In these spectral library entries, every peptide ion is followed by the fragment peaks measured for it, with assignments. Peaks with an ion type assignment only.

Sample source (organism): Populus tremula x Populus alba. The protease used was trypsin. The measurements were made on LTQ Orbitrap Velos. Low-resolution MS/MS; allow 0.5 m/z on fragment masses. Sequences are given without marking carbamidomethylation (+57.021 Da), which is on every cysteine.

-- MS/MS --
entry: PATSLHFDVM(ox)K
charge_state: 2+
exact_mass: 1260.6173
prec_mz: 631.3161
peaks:
270.1|0.04 [b3]
393.1|0.28 [y3]
452.3|0.10 [b5-H2O]
470.1|0.18 [b5]
508.4|0.14 [y4]
547.5|0.42 [y9^2]
607.4|0.34 [b6]
622.5|1.00 [precursor-H2O^2]
655.3|0.26 [y5]
754.4|0.10 [b7]
792.3|0.21 [y6]
793.4|0.10 [y6 13C]
869.5|0.35 [b8]
870.4|0.14 [b8 13C]
887.5|0.05 [y7-H2O]
905.5|0.09 [y7]
1093.6|0.12 [y9]
1115.6|0.05 [b10]
Estimated confidence: firm